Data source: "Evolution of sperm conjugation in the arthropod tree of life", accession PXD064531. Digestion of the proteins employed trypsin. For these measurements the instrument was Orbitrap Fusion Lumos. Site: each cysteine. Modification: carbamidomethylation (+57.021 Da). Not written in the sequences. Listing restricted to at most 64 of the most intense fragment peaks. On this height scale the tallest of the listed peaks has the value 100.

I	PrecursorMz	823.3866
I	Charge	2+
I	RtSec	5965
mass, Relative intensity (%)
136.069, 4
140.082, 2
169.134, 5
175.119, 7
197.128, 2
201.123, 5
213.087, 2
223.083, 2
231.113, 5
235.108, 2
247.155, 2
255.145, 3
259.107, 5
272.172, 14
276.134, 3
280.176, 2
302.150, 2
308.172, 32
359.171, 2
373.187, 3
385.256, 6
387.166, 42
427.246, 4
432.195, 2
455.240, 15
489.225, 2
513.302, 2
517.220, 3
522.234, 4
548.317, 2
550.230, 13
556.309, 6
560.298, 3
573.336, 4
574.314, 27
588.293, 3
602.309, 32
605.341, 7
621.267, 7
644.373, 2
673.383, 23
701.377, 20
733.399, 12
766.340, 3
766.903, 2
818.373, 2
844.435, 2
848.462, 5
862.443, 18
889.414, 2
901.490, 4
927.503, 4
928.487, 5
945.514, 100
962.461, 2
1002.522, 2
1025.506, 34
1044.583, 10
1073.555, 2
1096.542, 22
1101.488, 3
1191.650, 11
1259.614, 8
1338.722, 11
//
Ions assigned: b3 (387.166), y8 (1025.506), y9 (1096.542), y7 (862.443), y2 (272.172), b4 (550.230), y6 (733.399), y10 (1259.614), b5 (621.267), y5 (605.341), y1 (175.119), y3 (385.256), a2 (231.113), b2 (259.107), a4 (522.234), y2-NH3 (255.145), y4 (548.317), y7-H2O (844.435), a3 (359.171)
Putative peptide: [-17.0265]-QFQYAYEQGYLPR
How sure: 99%
Theoretical neutral mass: 1644.7573 Da | Mass error: +0.8 ppm | Backbone bonds with an ion: 11 of 12